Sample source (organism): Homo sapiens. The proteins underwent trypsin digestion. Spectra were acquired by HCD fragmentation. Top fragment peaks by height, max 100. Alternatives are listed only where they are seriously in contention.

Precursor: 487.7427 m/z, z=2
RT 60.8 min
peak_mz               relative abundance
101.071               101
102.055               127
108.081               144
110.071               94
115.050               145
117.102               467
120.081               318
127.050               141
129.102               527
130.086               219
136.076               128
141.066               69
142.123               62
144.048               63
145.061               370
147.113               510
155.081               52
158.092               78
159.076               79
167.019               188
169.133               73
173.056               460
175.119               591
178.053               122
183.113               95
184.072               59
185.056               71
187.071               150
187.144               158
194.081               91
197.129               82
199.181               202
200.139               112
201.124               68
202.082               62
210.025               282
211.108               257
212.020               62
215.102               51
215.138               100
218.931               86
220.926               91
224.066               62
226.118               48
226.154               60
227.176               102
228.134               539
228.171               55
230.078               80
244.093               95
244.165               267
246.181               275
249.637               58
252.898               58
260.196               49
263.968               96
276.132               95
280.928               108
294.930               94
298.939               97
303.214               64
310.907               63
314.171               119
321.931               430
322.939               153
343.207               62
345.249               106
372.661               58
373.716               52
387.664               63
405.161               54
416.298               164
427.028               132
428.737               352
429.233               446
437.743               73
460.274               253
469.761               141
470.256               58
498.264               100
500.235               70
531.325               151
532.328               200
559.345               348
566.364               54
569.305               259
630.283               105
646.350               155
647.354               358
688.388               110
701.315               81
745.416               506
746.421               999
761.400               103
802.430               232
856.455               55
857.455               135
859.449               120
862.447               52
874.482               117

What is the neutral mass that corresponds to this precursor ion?
M = (m/z − 1.00728) × 2 = 973.471 Da.

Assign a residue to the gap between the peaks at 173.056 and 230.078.
The distance between the peaks is 57.022, which fits the residue mass of glycine (G), 57.021.

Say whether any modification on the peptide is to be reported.
Yes (deamidation on N1).

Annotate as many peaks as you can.
102.055 [imm. E]; 129.102 [y1-H2O+]; 130.086 [y1-NH3+]; 145.061 [a2+]; 147.113 [y1+]; 173.056 [b2+]; 202.082 [a3+]; 228.171 [y2-H2O+]; 230.078 [b3+]; 244.093 [int. GGE]; 246.181 [y2+]; 314.171 [int. VDV]; 345.249 [y3+]; 460.274 [y4+]; 559.345 [y5+]; 688.388 [y6+]; 745.416 [y7+]; 802.430 [y8+]; 859.449 [y9+]

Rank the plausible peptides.
N[+0.9840]GGGEVDVVK, probability 0.99

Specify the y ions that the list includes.
y1, y2, y3, y4, y5, y6, y7, y8 and y9.

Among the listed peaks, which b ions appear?
b2 and b3.